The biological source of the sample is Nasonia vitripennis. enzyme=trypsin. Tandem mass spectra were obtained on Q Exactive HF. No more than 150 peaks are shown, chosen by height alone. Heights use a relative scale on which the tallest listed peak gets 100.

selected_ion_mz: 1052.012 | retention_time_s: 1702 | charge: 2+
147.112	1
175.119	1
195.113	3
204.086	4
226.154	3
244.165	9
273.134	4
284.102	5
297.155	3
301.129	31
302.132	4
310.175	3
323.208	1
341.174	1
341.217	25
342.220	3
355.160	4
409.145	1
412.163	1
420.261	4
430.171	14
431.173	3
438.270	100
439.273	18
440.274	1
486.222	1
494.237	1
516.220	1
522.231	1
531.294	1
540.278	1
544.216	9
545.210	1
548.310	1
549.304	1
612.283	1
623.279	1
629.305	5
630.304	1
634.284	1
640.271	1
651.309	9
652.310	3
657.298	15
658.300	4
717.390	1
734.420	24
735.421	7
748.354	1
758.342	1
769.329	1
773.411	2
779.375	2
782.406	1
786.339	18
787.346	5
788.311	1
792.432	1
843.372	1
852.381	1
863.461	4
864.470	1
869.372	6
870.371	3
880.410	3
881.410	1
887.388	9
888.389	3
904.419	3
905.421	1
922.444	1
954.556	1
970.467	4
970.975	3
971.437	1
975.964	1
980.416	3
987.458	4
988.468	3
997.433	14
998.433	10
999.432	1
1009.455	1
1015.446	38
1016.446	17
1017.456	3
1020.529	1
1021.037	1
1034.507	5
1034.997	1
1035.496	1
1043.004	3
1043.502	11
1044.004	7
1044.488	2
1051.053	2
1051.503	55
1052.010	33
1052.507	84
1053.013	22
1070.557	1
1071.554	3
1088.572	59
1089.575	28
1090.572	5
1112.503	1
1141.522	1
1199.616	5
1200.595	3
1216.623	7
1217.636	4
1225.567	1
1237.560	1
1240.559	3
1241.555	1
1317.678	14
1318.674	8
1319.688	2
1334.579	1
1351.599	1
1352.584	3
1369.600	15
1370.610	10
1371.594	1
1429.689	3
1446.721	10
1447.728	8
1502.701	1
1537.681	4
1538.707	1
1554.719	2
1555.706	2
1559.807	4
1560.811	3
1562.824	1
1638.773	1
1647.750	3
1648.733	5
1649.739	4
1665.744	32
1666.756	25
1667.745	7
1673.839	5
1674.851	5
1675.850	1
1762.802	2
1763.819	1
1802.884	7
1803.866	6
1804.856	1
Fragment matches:
  147.112 y1 +K
  244.165 y2 +P
  341.217 y3 +P
  438.270 y4 +P
  734.420 y7 +PAQ
  863.461 y8 +E
  1088.572 y10 +PQ
  1216.623 y11 +Q
  1317.678 y12 +T
  1446.721 y13 +E
  1559.807 y14 +L
  1673.839 y15 +N
  1802.884 y16 +E
  301.129 b2 +YH
  430.171 b3 +E
  544.216 b4 +N
  657.298 b5 +L
  786.339 b6 +E
  887.388 b7 +T
  1015.446 b8 +Q
  1112.503 b9 +P
  1240.559 b10 +Q
  1369.600 b11 +E
  1537.681 b13 +PA
  1665.744 b14 +Q
  1762.802 b15 +P
  226.154 y2-H2O
  323.208 y3-H2O
  420.261 y4-H2O
  549.304 y5-NH3
  717.390 y7-NH3
  1070.557 y10-H2O
  1071.554 y10-NH3
  1429.689 y13-NH3
  412.163 b3-H2O
  640.271 b5-NH3
  869.372 b7-H2O
  997.433 b8-H2O
  1351.599 b11-H2O
  1352.584 b11-NH3
  1647.750 b14-H2O
  1648.733 b14-NH3
  273.134 a2
  516.220 a4
  629.305 a5
  758.342 a6
  987.458 a8
  1043.004 precursor-H2O²⁺
  1043.502 precursor-NH3²⁺
  1052.010 precursor²⁺
  195.113 internal PP
  297.155 internal PAQ
  355.160 internal PQE
  486.222 internal ENLE
  494.237 internal HENL
  651.309 internal PQEPAQ
  302.132 b2+i
  342.220 y3+i
  431.173 b3+i
  439.273 y4+i
  440.274 y4+2i
  630.304 a5+i
  652.310 internal PQEPAQ+i
  658.300 b5+i
  735.421 y7+i
  787.346 b6+i
  864.470 y8+i
  870.371 b7-H2O+i
  888.389 b7+i
  988.468 a8+i
  998.433 b8-H2O+i
  999.432 b8-H2O+2i
  1016.446 b8+i
  1017.456 b8+2i
  1044.004 precursor-NH3²⁺+i
  1089.575 y10+i
  1090.572 y10+2i
  1217.636 y11+i
  1241.555 b10+i
  1318.674 y12+i
  1319.688 y12+2i
  1370.610 b11+i
  1447.728 y13+i
  1560.811 y14+i
  1649.739 b14-NH3+i
  1666.756 b14+i
  1674.851 y15+i
  1675.850 y15+2i
  1763.819 b15+i
Matches:
1) YHENLETQPQEPAQPPPK, near certain, 99%
PTMs: none
Formula: C93H139N25O31
Neutral mass: 2102.009 Da